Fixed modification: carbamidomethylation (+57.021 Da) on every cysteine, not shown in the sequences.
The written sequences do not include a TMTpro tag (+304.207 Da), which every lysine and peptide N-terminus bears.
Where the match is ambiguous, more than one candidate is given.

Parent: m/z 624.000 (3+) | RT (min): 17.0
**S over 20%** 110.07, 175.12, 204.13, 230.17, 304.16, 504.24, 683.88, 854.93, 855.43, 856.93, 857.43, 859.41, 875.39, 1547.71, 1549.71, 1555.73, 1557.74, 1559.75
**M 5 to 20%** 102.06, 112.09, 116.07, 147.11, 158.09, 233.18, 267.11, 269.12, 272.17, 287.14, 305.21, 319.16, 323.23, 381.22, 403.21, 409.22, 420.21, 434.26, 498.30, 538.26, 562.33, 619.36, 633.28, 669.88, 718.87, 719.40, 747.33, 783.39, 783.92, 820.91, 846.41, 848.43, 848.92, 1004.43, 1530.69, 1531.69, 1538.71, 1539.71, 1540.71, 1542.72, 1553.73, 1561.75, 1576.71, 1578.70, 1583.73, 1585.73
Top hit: EKEQNEAEER
Confidence: almost certain, 99%
Molecular formula: C65[13C]14H130N18[15N]4O29
Calculated monoisotopic mass: 1868.9725 Da
Bond coverage: 9 of 9
From protein: Zinc finger protein 638 (ZNF638, Q14966)
Location: 1966-1975
Observed mass: 1868.978 Da
Order not fixed by the main ion series: none
Marked peaks: 175.12 is y(1)+ +R, 304.16 is y(2)+ +E, 504.24 is y(4)+ +AE, 633.28 is y(5)+ +E, 747.33 is y(6)+ +N, 875.39 is y(7)+ +Q, 1004.43 is y(8)+ +E, 718.87 is y(9)++ +K, 434.26 is b(1)+ +E, 498.30 is b(3)++ +KE, 562.33 is b(4)++ +Q, 619.36 is b(5)++ +N, 683.88 is b(6)++ +E, 719.40 is b(7)++ +A, 783.92 is b(8)++ +E, 158.09 is y(1)-NH3+, 287.14 is y(2)-NH3+, 102.06 is imm. E, 112.09 is imm. R-NH3, 305.21 is cleaved tag

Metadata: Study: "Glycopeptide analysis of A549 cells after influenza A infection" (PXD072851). Experimental condition: organism: Homo sapiens; influenza A virus; strain: A549; material: cells; fraction: F14. The protease used was trypsin. The spectra were recorded with HCD fragmentation.